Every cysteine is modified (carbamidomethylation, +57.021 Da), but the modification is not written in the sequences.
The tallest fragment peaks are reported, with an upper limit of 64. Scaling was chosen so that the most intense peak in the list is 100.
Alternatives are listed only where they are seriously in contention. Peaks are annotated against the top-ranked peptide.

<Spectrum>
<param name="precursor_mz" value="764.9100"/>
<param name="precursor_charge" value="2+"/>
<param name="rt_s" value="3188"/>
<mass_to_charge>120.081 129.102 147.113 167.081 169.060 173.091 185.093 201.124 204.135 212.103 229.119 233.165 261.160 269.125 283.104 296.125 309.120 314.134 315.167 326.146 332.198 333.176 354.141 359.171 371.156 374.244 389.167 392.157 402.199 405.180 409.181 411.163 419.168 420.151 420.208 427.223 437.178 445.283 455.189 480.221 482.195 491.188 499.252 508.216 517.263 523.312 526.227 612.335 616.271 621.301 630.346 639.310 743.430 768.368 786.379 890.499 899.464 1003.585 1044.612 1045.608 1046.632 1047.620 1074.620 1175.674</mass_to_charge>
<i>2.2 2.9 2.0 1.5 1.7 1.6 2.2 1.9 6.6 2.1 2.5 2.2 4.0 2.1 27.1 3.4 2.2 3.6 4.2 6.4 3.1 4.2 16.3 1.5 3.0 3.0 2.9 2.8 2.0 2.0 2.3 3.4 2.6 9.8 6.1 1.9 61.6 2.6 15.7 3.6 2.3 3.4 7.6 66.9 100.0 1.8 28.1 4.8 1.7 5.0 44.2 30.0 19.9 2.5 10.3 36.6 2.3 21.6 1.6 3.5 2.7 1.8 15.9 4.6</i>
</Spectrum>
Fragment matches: 517.263 y5; 508.216 b6-H2O; 437.178 b5-H2O; 630.346 y6; 890.499 y8; 639.310 b7; 526.227 b6; 283.104 b3; 1003.585 y9; 743.430 y7; 354.141 b4; 1074.620 y10; 455.189 b5; 786.379 b8; 499.252 y5-H2O; 204.135 y2; 326.146 a4; 420.208 y4; 621.301 b7-H2O; 612.335 y6-H2O; 1175.674 y11; 315.167 y3-H2O; 333.176 y3; 261.160 internal-LF; 314.134 internal-PSE; 296.125 internal-PSE-H2O; 332.198 internal-ALF; 371.156 internal-PSEG; 374.244 internal-LFI; 129.102 y1-H2O; 445.283 internal-ALFI; 768.368 b8-H2O; 899.464 b9; 233.165 internal-LF-CO; 120.081 Imm-F; 185.093 internal-PS; 147.113 y1; 402.199 y4-H2O; 169.060 b2; 173.091 internal-AT; 167.081 internal-PS-H2O
Call: [Gln->pyro-Glu]-QGNATALFILPSEGK (fairly confident, 90%)
Mods: cyclisation to pyroglutamate on the N-terminus
Molecular formula: C69H109N17O22
Bond coverage: 13 of 14
Source protein: Plasma serine protease inhibitor (SERPINA5, P05154)
Precursor neutral mass: 1527.805 Da

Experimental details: Derived from Homo sapiens. Fragmentation was carried out by HCD.